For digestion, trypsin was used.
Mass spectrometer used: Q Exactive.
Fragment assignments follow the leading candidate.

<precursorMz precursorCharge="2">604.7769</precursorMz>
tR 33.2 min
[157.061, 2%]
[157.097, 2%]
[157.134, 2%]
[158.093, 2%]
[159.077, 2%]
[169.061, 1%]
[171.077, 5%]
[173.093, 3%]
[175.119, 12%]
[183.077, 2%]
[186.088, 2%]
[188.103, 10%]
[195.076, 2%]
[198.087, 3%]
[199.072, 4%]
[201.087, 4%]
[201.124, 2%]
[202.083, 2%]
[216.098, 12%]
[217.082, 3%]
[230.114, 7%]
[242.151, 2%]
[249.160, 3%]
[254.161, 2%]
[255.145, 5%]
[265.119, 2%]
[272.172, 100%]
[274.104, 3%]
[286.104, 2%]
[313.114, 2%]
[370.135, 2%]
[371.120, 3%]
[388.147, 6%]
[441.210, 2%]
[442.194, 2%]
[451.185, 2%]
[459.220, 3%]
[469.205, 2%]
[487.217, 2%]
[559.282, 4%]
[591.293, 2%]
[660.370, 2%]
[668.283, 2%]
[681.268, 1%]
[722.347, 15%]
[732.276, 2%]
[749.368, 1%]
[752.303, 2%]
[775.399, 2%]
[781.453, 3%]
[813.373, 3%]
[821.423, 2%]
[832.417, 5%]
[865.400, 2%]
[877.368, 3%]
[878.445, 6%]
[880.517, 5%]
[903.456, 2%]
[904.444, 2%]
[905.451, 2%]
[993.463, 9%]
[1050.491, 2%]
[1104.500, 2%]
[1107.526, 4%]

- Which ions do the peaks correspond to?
  175.119 is y1 +R | 272.172 is y2 +P | 559.282 is y5 +TAD | 722.347 is y6 +Y | 821.423 is y7 +V | 878.445 is y8 +G | 993.463 is y9 +D | 216.098 is b2 +NT | 388.147 is b4 +DG | 487.217 is b5 +V | 158.093 is y1-17 | 254.161 is y2-18 | 255.145 is y2-17 | 441.210 is y4-17 | 198.087 is b2-18 | 199.072 is b2-17 | 313.114 is b3-18 | 370.135 is b4-18 | 371.120 is b4-17 | 469.205 is b5-18 | 188.103 is a2 | 459.220 is a5 | 157.097 is int GV | 173.093 is int TA | 217.082 is int TD | 265.119 is int YT | 274.104 is int TDG | 451.185 is int YTAD

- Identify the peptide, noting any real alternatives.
  NTDGVYTADPR
Match confidence: good

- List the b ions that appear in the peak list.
  b2, b4 and b5.

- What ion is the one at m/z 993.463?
  Peak at m/z 993.463, assigned y9: the last 9 residues (DGVYTADPR), charge 1+.